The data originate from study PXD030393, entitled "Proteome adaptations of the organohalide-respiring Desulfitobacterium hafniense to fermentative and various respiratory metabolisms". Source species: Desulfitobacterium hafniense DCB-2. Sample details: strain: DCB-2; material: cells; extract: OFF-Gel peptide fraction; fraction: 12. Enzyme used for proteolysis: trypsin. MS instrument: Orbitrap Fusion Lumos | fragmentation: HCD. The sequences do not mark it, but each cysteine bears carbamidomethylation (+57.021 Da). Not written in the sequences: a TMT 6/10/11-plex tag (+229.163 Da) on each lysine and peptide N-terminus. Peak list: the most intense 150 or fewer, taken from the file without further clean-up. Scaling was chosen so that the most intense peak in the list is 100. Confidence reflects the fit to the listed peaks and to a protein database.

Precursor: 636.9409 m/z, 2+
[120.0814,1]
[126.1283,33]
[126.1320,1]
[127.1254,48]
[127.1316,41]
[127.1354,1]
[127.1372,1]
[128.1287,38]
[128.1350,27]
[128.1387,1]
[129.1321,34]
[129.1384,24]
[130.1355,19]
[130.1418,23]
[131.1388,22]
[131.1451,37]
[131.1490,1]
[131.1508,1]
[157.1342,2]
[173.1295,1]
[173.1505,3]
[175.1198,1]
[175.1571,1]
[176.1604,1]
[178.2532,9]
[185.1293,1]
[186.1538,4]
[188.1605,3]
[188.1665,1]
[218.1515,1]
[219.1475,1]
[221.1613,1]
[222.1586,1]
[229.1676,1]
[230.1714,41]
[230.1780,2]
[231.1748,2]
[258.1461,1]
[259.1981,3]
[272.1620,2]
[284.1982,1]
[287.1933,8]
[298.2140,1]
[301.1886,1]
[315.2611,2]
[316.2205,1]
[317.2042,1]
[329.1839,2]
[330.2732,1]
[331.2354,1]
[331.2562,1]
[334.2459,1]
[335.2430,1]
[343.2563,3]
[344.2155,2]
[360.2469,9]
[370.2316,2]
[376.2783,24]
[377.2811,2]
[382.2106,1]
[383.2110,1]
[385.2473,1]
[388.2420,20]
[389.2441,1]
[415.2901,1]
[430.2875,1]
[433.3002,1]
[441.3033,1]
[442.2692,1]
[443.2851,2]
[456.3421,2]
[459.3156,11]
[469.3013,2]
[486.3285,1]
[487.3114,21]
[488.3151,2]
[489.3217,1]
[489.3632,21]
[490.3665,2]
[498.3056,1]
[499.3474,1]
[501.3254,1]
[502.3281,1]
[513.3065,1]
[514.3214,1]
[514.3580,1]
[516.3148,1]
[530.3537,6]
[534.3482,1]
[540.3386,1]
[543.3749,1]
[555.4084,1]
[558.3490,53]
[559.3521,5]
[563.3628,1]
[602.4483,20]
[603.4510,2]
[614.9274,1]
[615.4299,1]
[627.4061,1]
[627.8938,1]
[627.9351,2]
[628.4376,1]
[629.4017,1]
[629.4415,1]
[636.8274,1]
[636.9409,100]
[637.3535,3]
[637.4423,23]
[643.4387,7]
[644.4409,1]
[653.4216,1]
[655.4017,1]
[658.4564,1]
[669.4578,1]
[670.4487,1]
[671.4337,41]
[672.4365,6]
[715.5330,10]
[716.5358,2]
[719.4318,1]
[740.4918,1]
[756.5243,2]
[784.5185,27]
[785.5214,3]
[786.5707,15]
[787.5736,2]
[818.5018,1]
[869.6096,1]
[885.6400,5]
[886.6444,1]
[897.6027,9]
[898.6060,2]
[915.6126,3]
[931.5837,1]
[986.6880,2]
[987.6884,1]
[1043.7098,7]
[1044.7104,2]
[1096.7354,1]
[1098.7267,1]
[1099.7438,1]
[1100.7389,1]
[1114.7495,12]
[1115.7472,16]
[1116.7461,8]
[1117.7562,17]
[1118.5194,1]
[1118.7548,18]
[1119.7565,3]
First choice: GTVAIILK, 0.99
Precursor error: +7.1 ppm
Species: Desulfitobacterium hafniense
Peak labels:
reporter	126.1283
reporter	126.1320
reporter	127.1254
reporter	127.1316
reporter	127.1354
reporter	127.1372
reporter	128.1287
reporter	128.1350
reporter	128.1387
reporter	129.1321
reporter	129.1384
reporter	130.1355
reporter	130.1418
reporter	131.1388
reporter	131.1451
reporter	131.1490
reporter	131.1508
int. AI-CO	157.1342
int. AI	185.1293
cleaved tag	230.1714
cleaved tag iso1	231.1748
a1	259.1981
int. TVA	272.1620
int. VAI	284.1982
b1	287.1933
int. AII	298.2140
a2	360.2469
b2-H2O	370.2316
y1	376.2783
y1 iso1	377.2811
int. TVAI	385.2473
b2	388.2420
b2 iso1	389.2441
a3	459.3156
b3-H2O	469.3013
b3	487.3114
b3 iso1	488.3151
b3 iso2	489.3217
y2	489.3632
y2 iso1	490.3665
a4	530.3537
b4-H2O	540.3386
b4	558.3490
b4 iso1	559.3521
y3	602.4483
y3 iso1	603.4510
p-H2O^2	627.9351
p-H2O^2 iso1	628.4376
p^2	636.9409
p^2 iso1	637.4423
a5	643.4387
a5 iso1	644.4409
b5-H2O	653.4216
b5	671.4337
b5 iso1	672.4365
y4	715.5330
y4 iso1	716.5358
a6	756.5243
b6	784.5185
b6 iso1	785.5214
y5	786.5707
y5 iso1	787.5736
a7	869.6096
y6	885.6400
y6 iso1	886.6444
b7	897.6027
b7 iso1	898.6060
y7	986.6880
y7 iso1	987.6884
Another precursor seems to contribute: ILVNATGK/2 at m/z 637.42, with y2 433.3002, b2 456.3421, y3 534.3482, b3 555.4084, b4 669.4578, y5 719.4318, b5 740.4918, y6 818.5018, y7 931.5837